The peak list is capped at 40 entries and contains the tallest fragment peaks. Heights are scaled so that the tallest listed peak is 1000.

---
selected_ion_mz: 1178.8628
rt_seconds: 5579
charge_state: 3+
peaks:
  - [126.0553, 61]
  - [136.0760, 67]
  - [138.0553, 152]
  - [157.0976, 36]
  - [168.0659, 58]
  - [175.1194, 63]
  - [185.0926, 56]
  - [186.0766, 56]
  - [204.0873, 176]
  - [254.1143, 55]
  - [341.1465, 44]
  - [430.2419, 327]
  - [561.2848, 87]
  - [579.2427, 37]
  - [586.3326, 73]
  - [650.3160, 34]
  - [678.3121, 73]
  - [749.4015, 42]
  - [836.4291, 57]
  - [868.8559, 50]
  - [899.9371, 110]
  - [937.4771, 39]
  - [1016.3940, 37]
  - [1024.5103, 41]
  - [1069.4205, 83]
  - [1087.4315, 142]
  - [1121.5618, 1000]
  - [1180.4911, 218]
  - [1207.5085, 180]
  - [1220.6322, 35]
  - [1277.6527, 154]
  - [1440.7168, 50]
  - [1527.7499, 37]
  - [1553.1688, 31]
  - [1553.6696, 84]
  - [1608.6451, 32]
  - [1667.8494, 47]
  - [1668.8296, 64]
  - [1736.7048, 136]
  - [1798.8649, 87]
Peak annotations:
175.1194 y1 +R
430.2419 y4 +PSA
586.3326 y6 +GV
749.4015 y7 +Y
836.4291 y8 +S
937.4771 y9 +T
1024.5103 y10 +S
1121.5618 y11 +P
561.2848 y11(2+)
1220.6322 y12 +V
1277.6527 y13 +G
1440.7168 y14 +Y
1527.7499 y15 +S
1798.8649 y18 +PSS
899.9371 y18(2+)
1016.3940 b11
1087.4315 b12 +A
1608.6451 b17
1736.7048 b19 +GA
868.8559 b19(2+)
1207.5085 b26(2+)
1553.1688 b33(2+)
1069.4205 b12-H2O
157.0976 int. GV
185.0926 int. PS
579.2427 int. PSSSYG
136.0760 imm Y
1553.6696 b33(2+) iso1
Candidate: EEASSSSHGGSAPSSSYGAPSSSYGVPSTSYGVPSAR [0.90]
Theoretical neutral mass: 3533.5455 Da; Explained intensity: 75%; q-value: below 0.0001; Protein: Putative cuticle protein (BmorCPG20, C0H6E7); Residues: 79-115; Neutral mass: 3533.567 Da; Residues the ladder does not order: E1-S11, P13-Y17, G18-A19, P20-S22, G32-V33, P34-A36

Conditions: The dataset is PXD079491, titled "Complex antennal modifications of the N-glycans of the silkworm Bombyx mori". The sample was prepared from Bombyx mori. Conditions of this sample: extract: HILIC glycopeptide enrichment, trypsin in-solution digest. Digestion of the proteins employed trypsin. Fragmentation was carried out by HCD, with Q Exactive HF as the instrument.